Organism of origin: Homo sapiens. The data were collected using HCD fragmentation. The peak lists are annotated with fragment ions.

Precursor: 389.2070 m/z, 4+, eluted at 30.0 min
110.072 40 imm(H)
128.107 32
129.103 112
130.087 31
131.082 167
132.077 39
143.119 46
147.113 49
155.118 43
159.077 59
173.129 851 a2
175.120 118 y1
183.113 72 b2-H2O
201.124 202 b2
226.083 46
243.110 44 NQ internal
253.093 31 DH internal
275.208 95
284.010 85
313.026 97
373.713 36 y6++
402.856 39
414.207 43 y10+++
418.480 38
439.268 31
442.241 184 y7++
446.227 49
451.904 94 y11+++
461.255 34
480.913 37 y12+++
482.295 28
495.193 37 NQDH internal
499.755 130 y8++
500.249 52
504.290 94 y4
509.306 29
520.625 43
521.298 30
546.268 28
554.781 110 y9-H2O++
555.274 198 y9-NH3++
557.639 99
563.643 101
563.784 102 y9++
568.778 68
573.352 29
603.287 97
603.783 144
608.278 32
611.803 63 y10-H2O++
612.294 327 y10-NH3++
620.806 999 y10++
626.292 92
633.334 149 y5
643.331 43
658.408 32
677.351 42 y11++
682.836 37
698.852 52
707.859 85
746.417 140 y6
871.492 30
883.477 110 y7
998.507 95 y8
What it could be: {"LSLNQDHLENSKR": "secure"}
Modified residues: none
Calculated monoisotopic mass: 1552.7958 Da
Precursor error: +2.0 ppm
Bonds covered: 10 of 12
Species: Homo sapiens